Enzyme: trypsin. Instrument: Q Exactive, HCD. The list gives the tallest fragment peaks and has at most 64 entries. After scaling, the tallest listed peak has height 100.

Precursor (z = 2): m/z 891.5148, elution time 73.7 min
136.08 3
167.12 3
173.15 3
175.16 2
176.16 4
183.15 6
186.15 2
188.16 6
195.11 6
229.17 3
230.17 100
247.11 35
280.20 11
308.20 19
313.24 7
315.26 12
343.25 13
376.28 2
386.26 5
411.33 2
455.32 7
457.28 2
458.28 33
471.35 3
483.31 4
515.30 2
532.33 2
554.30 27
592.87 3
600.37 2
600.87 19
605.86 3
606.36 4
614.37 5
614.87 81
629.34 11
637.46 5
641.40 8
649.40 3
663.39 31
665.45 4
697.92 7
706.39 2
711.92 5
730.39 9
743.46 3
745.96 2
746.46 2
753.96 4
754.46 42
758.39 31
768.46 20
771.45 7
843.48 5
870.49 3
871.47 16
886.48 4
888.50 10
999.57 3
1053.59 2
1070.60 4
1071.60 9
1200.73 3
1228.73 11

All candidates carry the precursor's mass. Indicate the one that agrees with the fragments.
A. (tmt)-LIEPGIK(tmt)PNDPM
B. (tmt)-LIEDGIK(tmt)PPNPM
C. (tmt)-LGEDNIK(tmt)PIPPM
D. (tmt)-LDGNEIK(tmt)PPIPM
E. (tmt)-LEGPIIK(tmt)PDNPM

Candidate D: (tmt)-LDGNEIK(tmt)PPIPM. Count of matched b and y ions: 3 for A, 3 for B, 9 for C, 13 for D and 3 for E.

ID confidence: confident, 99%
What each peak is:
167.12  internal PP-CO
195.11  internal PP
230.17  intact tag
247.11  y2
308.20  internal PPI
315.26  a1
343.25  b1
455.32  internal K(tmt)P
458.28  b2
471.35  internal IK(tmt)
515.30  b3
554.30  y5
605.86  b7-H2O 2+
606.36  b7-NH3 2+
614.87  b7 2+
629.34  b4
663.39  b8 2+
665.45  internal IK(tmt)PP
711.92  b9 2+
730.39  a5
758.39  b5
768.46  b10 2+
843.48  a6
871.47  b6
1200.73  a7
1228.73  b7